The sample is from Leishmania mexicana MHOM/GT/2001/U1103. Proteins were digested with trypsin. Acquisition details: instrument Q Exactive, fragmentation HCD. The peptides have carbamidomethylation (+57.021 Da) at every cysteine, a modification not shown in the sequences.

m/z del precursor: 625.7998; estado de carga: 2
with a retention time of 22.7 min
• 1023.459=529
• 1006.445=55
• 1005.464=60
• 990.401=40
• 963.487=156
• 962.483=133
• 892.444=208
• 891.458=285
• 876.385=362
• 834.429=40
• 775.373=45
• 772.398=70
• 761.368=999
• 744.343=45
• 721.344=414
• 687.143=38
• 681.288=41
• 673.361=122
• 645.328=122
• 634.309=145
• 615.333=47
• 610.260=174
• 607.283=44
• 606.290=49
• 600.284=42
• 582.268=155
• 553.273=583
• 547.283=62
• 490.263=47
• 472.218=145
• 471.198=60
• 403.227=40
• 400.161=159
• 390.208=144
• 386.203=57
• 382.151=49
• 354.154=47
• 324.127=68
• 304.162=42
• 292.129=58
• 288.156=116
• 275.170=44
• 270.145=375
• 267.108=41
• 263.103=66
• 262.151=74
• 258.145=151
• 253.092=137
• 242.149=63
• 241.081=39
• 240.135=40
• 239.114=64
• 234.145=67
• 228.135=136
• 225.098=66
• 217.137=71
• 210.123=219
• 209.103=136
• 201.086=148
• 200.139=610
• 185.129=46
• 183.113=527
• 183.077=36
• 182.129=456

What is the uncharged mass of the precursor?
1249.585 Da; that is (m/z − 1.00728) times 2.

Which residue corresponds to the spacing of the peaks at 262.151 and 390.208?
The gap is 128.057, which matches glutamine (Q), residue mass 128.059.

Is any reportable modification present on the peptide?
No, nothing to report.

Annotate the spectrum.
200.139 [a2]; 209.103 [internal-HA]; 210.123 [b2-18]; 225.098 [internal-DH-28]; 228.135 [b2]; 253.092 [internal-DH]; 262.151 [y2]; 263.103 [internal-FD]; 292.129 [internal-YQ]; 324.127 [internal-DHA]; 390.208 [y3]; 400.161 [internal-FDH]; 471.198 [internal-FDHA]; 472.218 [b4-18]; 553.273 [y4]; 606.290 [y5-18]; 607.283 [y5-17]; 610.260 [b5-17]; 681.288 [b6-17]; 744.343 [y6-17]; 761.368 [y6]; 876.385 [y7]; 1005.464 [y8-18]; 1006.445 [y8-17]; 1023.459 [y8]

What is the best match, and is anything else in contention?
{"QVFDHAYQSR": "confident, 99%"}
Further peaks fit a co-eluting peptide: SSIAGISSGSQQK, 2+, precursor 625.32. Ions: 275.170 [y2]; 288.156 [b3]; 403.227 [y3]; 490.263 [y4]; 547.283 [y5]; 721.344 [y7]; 834.429 [y8]; 891.458 [y9]; 962.483 [y10]